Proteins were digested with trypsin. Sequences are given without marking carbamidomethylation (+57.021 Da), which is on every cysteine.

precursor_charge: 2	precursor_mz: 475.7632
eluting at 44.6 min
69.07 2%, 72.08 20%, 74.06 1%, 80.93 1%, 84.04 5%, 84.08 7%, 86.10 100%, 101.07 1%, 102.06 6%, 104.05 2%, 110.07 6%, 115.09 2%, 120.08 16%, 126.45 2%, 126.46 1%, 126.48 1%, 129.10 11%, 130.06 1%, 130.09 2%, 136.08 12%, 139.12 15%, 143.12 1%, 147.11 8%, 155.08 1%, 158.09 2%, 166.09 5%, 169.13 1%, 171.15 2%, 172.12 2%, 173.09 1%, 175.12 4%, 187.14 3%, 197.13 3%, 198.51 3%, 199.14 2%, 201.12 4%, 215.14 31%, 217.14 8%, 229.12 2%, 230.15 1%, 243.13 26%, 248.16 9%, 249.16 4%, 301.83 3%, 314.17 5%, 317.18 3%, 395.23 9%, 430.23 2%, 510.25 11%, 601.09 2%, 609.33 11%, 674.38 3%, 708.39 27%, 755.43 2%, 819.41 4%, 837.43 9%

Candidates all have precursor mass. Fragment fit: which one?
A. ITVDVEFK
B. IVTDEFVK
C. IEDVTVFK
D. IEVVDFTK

D. In terms of matched b and y ions, the counts are 3 for A, 2 for B, 4 for C and 8 for D.

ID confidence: near certain, 99%
Peak annotations: y1 +K (147.11); y2 +T (248.16); y3 +F (395.23); y4 +D (510.25); y5 +V (609.33); y6 +V (708.39); y7 +E (837.43); b2 +IE (243.13); y1-H2O (129.10); y1-NH3 (130.09); y2-H2O (230.15); y7-H2O (819.41); a2 (215.14); internal VV-CO (171.15); internal VV (199.14); internal EV-CO (201.12); internal EV (229.12); internal VVD (314.17); imm V (72.08); imm T (74.06); imm E-H2O (84.04); imm K-NH3 (84.08); imm L/I (86.10); imm E (102.06); imm F (120.08)